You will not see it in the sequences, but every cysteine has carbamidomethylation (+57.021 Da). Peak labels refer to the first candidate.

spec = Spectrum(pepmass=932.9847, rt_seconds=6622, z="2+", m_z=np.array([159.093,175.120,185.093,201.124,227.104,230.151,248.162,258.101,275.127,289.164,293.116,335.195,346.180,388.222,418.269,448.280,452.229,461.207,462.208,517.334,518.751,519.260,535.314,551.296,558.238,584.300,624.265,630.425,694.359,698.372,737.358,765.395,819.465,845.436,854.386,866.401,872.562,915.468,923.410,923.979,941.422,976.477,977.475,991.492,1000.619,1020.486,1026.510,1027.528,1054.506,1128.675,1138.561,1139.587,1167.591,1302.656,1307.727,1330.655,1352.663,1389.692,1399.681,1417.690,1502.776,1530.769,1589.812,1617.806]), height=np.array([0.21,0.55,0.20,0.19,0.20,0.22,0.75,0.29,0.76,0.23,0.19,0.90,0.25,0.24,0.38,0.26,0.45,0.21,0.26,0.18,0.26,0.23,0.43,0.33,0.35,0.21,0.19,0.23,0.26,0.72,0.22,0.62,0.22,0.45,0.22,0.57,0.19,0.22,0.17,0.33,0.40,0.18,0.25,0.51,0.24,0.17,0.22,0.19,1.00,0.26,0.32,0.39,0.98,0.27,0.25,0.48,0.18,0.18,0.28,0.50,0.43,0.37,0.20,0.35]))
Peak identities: nothing assigned
Candidate sequences: none found
Observed mass: 1863.955 Da

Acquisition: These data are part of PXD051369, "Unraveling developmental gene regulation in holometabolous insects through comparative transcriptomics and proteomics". In terms of species, the sample is from Bombyx mori. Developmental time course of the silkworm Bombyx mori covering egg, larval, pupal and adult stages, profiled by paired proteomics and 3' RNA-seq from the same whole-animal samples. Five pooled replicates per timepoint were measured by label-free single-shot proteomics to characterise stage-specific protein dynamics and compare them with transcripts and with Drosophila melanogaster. The proteins underwent trypsin digestion. The spectra come from Orbitrap Exploris 480, and fragmentation was by HCD.